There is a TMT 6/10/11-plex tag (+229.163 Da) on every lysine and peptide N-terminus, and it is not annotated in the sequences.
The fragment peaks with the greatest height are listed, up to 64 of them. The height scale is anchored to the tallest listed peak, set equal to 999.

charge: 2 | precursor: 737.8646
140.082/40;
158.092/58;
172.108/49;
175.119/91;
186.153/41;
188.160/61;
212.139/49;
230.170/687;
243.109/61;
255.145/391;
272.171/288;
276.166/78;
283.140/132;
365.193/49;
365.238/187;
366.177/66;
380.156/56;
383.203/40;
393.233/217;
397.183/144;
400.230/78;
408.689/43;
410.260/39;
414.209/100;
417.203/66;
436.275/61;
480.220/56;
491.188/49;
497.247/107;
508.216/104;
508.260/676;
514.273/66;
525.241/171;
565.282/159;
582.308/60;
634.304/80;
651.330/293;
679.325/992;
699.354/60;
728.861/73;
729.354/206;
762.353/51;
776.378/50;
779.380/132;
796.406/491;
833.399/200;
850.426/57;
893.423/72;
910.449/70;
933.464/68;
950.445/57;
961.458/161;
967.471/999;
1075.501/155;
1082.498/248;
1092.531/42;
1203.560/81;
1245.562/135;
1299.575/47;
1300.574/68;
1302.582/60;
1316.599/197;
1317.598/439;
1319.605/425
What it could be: {"YDGNPGQNQPR": 0.99}
Formula: C59[13C]4H96N19[15N]O21
Monoisotopic mass: 1473.7163 Da
Share of listed intensity explained: 75%
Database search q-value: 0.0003
From protein: MIP31865p1 (CG42725-RA, G2J5X5)
Protein positions: 44-54
Fragment matches:
140.082/40 none;
158.092/58 y1-NH3;
172.108/49 none;
175.119/91 y1;
186.153/41 none;
188.160/61 none;
212.139/49 none;
230.170/687 intact tag;
243.109/61 internal-QN;
255.145/391 y2-NH3;
272.171/288 y2;
276.166/78 none;
283.140/132 internal-PGQ;
365.193/49 none;
365.238/187 a1;
366.177/66 none;
380.156/56 none;
383.203/40 y3-NH3;
393.233/217 b1;
397.183/144 internal-NPGQ;
400.230/78 y3;
408.689/43 none;
410.260/39 none;
414.209/100 none;
417.203/66 none;
436.275/61 none;
480.220/56 none;
491.188/49 none;
497.247/107 y4-NH3;
508.216/104 none;
508.260/676 b2;
514.273/66 y4;
525.241/171 internal-PGQNQ;
565.282/159 b3;
582.308/60 none;
634.304/80 none;
651.330/293 a4;
679.325/992 b4;
699.354/60 y6;
728.861/73 precursor-H2O^2;
729.354/206 precursor-NH3^2;
762.353/51 none;
776.378/50 b5;
779.380/132 y7-NH3;
796.406/491 y7;
833.399/200 b6;
850.426/57 none;
893.423/72 y8-NH3;
910.449/70 y8;
933.464/68 a7;
950.445/57 y9-NH3;
961.458/161 b7;
967.471/999 y9;
1075.501/155 b8;
1082.498/248 y10;
1092.531/42 none;
1203.560/81 b9;
1245.562/135 none;
1299.575/47 none;
1300.574/68 none;
1302.582/60 none;
1316.599/197 none;
1317.598/439 none;
1319.605/425 none

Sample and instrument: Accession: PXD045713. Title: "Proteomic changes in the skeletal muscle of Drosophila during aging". The specimen is from Drosophila melanogaster. The sample: run type: fraction series; strain: w1118; material: thorax (skeletal muscle), male; mixed conditions: age 1 week and 8 weeks; fraction: 3. Enzyme used for proteolysis: trypsin. Peptides were fragmented with HCD and the spectra were recorded on Orbitrap Fusion.